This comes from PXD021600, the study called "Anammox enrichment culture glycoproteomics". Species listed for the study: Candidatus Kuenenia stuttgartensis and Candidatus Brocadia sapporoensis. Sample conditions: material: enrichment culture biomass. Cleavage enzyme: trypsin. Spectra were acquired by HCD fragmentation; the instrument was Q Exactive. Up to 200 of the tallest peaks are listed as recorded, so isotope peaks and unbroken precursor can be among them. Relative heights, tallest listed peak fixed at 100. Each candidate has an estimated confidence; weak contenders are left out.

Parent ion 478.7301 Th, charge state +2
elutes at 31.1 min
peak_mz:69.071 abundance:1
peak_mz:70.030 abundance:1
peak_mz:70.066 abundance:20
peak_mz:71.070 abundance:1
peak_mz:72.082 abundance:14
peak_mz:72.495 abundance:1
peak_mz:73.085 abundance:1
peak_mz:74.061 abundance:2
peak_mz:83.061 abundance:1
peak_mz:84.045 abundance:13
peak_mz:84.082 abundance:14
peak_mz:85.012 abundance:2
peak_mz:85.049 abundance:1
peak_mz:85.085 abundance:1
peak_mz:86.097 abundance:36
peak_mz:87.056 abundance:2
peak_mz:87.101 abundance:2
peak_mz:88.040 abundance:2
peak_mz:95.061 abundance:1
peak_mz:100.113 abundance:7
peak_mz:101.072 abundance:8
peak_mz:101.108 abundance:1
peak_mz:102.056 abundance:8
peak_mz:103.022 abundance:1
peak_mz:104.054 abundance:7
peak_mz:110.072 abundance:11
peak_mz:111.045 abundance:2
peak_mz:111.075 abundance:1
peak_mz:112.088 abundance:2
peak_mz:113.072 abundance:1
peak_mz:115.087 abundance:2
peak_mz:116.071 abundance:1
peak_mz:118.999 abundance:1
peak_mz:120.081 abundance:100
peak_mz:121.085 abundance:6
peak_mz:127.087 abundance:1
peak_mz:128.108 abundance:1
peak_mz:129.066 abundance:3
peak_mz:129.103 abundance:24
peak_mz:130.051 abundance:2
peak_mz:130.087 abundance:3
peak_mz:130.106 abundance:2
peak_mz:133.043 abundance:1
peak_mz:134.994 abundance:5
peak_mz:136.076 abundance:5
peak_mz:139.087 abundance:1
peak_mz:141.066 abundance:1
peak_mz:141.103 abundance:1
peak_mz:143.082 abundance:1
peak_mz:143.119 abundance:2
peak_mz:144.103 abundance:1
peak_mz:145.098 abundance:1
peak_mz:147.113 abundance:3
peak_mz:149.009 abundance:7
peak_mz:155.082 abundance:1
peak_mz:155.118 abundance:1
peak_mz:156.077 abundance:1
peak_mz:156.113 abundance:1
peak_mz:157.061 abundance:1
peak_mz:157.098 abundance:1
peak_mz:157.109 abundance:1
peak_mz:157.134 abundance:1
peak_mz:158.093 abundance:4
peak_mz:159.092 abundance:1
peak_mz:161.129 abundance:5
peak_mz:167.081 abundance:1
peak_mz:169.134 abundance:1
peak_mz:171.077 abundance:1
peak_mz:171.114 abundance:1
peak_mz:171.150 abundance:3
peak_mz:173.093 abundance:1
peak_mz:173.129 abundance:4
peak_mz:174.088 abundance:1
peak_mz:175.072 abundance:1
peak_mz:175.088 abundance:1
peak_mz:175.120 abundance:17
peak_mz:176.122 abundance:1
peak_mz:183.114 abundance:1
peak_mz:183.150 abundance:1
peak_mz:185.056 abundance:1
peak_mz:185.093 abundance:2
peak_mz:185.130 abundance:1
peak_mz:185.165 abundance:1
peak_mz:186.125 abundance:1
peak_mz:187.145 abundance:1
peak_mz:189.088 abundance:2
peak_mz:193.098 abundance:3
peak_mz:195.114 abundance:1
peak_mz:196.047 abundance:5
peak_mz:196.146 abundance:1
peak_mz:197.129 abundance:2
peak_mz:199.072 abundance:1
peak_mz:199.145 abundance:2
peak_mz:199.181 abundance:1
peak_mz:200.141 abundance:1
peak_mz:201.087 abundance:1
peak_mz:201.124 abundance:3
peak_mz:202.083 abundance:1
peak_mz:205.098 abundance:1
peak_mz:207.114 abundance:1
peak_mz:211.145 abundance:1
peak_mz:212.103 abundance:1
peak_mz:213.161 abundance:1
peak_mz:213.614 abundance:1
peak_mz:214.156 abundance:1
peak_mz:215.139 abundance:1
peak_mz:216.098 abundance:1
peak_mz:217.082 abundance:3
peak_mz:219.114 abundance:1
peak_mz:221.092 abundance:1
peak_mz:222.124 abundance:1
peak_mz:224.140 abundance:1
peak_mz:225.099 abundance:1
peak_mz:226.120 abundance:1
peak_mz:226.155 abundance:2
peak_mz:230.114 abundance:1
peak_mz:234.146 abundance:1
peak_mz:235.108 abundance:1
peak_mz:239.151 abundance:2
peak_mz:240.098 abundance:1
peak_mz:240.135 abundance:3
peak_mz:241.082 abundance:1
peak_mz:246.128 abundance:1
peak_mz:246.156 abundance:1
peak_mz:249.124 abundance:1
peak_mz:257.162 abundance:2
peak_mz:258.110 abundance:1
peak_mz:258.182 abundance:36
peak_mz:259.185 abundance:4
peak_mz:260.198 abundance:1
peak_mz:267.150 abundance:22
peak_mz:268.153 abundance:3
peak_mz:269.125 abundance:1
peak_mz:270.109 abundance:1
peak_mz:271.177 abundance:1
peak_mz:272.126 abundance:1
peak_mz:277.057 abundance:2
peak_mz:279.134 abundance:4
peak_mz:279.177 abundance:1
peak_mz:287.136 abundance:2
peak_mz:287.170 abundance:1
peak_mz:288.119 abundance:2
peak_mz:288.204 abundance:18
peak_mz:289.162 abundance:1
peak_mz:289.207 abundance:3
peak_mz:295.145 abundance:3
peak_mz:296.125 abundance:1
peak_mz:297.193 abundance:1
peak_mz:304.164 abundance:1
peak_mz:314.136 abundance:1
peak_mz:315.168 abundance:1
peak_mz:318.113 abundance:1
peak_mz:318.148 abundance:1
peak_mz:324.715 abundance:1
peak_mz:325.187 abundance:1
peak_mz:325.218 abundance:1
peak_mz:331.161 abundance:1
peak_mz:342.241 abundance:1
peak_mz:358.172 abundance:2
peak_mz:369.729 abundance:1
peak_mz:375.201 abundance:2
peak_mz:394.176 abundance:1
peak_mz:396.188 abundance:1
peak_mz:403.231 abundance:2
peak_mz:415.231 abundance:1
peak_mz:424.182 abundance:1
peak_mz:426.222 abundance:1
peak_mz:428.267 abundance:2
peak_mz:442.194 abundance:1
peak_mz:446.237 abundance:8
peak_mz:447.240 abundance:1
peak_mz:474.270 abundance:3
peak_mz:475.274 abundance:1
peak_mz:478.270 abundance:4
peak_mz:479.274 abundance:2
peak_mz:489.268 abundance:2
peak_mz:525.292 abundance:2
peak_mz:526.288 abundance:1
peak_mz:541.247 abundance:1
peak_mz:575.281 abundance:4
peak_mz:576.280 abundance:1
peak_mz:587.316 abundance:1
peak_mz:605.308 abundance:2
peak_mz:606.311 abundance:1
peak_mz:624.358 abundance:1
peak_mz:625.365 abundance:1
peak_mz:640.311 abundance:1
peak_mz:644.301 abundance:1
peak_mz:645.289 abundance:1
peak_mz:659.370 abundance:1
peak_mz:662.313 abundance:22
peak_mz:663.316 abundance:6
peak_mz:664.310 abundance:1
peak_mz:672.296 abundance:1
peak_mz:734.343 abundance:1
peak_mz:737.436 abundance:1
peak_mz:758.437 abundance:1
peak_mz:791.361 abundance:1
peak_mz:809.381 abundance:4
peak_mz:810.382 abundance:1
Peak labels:
y1 +R: 175.120
y2 +E: 304.164
y3 +A: 375.201
y4 +A: 446.237
y5 +E: 575.281
y6 +S: 662.313
y7 +F: 809.381
b2 +FF: 295.145
y1-18: 157.109
y1-17: 158.093
y2-17: 287.136
y3-17: 358.172
y6-18: 644.301
y6-17: 645.289
y7-18^2: 396.188
a2: 267.150
int. SEA-18: 270.109
int. EAA: 272.126
int. SEA: 288.119
imm. E-18: 84.045
imm. E: 102.056
imm. R-17: 112.088
imm. F: 120.081
imm. E-18 M+1: 85.049
imm. F M+1: 121.085
y1 M+1: 176.122
a2 M+1: 268.153
y4 M+1: 447.240
y5 M+1: 576.280
y6 M+1: 663.316
y7 M+1: 810.382
Peptide: FFSEAAER (confidence 99%)
Mods: none | Chemical formula: C43H61N11O14 | Error: +6.0 ppm | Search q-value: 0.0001 | Source protein: Lon protease (lon, Q1PXW3) | Protein positions: 610-617 | Species: Kuenenia stuttgartiensis
Another precursor seems to contribute: NSLVFC[Carbamidomethyl]SK, 2+, precursor 477.74. Ions: y1 147.113, b2 202.083, y2 234.146, b3 315.168, y3 394.176, y4 541.247, y5 640.311